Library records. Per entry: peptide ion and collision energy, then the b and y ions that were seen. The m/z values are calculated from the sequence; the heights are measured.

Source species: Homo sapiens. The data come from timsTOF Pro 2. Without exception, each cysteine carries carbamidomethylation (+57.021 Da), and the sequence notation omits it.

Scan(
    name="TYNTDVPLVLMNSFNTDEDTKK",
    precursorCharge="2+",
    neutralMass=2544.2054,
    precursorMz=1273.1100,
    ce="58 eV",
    mz_array=[379.161,491.282,595.236,620.325,694.304,735.352,791.357,836.400,904.441,950.443,1003.509,1097.511,1116.594,1184.543,1298.586,1429.626,1542.710],
    intensity_array=[57,54,81,75,95,66,66,36,100,32,49,44,42,40,7,21,43],
    assignment=["b3","y4","b5","y5","b6","y6","b7","y7","b8","y8","b9","y9","b10","y10","y11","y12","y13"]
)

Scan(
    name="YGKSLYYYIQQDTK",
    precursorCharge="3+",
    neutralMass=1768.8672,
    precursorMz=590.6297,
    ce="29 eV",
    mz_array=[248.160,366.698,448.230,549.303,619.305,712.366,732.389,761.864,875.430,895.452,1038.493,1058.515,1151.577,1221.579],
    intensity_array=[41,82,46,75,45,70,53,40,100,35,23,64,40,40],
    assignment=["y2","y6^2+","y7^2+","b5","y5","b6","y6","b12^2+","b7","y7","b8","y8","b9","y9"]
)

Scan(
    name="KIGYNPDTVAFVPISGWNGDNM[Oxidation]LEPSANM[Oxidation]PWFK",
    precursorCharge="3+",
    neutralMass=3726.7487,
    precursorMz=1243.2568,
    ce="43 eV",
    mz_array=[294.181,480.261,576.314,577.313,724.349,758.414,838.392,884.887,909.429,923.480,980.502,988.510,1034.948,1059.547,1093.514,1106.975,1197.065,1206.615,1212.043,1222.556,1253.607,1261.578,1305.684,1318.129],
    intensity_array=[95,52,77,53,63,7,45,80,94,100,73,74,72,45,49,73,38,61,57,77,62,45,23,63],
    assignment=["y2","y3","b5","y4","y5","b14^2+","y6","y15^2+","y7","b17^2+","b18^2+","b9","y17^2+","b10","y9","y19^2+","b22^2+","b11","y21^2+","y10","b23^2+","y22^2+","b12","b24^2+"]
)

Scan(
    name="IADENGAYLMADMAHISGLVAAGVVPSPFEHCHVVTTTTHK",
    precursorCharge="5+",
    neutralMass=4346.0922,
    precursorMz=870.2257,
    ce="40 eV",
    mz_array=[284.172,394.219,486.267,543.241,587.315,600.262,671.299,688.362,787.431,798.883,834.363,847.409,858.890,890.925,930.916,939.452,947.447,987.458,988.986,1023.558,1036.993,1038.520,1067.031,1072.511,1102.549,1108.030,1136.541,1138.068,1183.589,1187.602,1449.690],
    intensity_array=[40,28,20,6,25,31,20,13,13,26,10,28,39,35,31,100,20,42,44,18,39,13,17,25,27,17,23,15,13,23,26],
    assignment=["y2","y7^2+","y4","b5","y5","b6","b7","y6","y7","y13^2+","b8","y14^2+","b16^2+","y15^2+","b18^2+","y16^2+","b9","b19^2+","y17^2+","y9","b20^2+","y18^2+","y19^2+","b21^2+","y20^2+","b22^2+","b23^2+","y21^2+","y10","y22^2+","y12"]
)

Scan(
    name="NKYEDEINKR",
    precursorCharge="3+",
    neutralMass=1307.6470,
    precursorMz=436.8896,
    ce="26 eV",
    mz_array=[243.145,303.214,387.709,390.164,406.208,417.257,452.230,530.341,533.762,535.251,597.809,650.278,659.383,774.410,779.321,892.405,903.453,1066.516],
    intensity_array=[35,30,48,38,20,19,42,33,44,32,56,37,52,100,52,27,34,31],
    assignment=["b2","y2","y6^2+","b6^2+","b3","y3","y7^2+","y4","y8^2+","b4","y9^2+","b5","y5","y6","b6","b7","y7","y8"]
)

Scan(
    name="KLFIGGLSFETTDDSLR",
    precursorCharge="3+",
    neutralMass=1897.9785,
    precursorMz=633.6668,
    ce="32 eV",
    mz_array=[353.672,375.235,389.255,404.196,408.753,468.717,490.262,502.339,542.251,546.808,559.360,585.767,597.332,605.289,616.382,706.337,729.466,806.399,807.384,816.498,936.427,963.566,1083.495,1092.609,1170.527,1193.656],
    intensity_array=[17,23,21,30,32,23,35,17,33,20,20,20,19,38,34,100,91,12,80,26,49,14,6,14,22,9],
    assignment=["y6^2+","y3","b3","y7^2+","b8^2+","y8^2+","y4","b4","y9^2+","b10^2+","b5","y10^2+","b11^2+","y5","b6","y6","b7","b15^2+","y7","b8","y8","b9","y9","b10","y10","b11"]
)

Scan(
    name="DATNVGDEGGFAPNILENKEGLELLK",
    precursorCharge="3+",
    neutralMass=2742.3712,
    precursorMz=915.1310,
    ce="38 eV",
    mz_array=[260.197,288.119,373.281,402.162,501.230,502.324,522.308,558.252,586.830,615.408,643.372,672.429,673.279,756.935,801.472,802.321,805.462,840.980,859.343,914.514,916.364,929.567,943.025,971.536,1036.057,1043.609,1063.433,1093.571,1121.535,1122.081,1134.470,1171.616,1172.652,1186.056,1228.637,1242.598,1279.161,1285.736,1299.140,1345.566,1398.820,1609.916],
    intensity_array=[10,14,11,27,70,8,16,22,6,3,11,16,24,5,7,16,46,18,23,21,10,7,15,61,20,8,9,27,1,100,6,16,6,8,7,10,5,8,5,9,7,1],
    assignment=["y2","b3","y3","b4","b5","y4","y9^2+","b6","y10^2+","y5","y11^2+","y6","b7","y13^2+","y7","b8","y14^2+","y15^2+","b9","y16^2+","b10","y8","y17^2+","y18^2+","y19^2+","y9","b11","y20^2+","b22^2+","y21^2+","b12","y22^2+","y10","b23^2+","y23^2+","b24^2+","y24^2+","y11","b25^2+","b14","y12","y14"]
)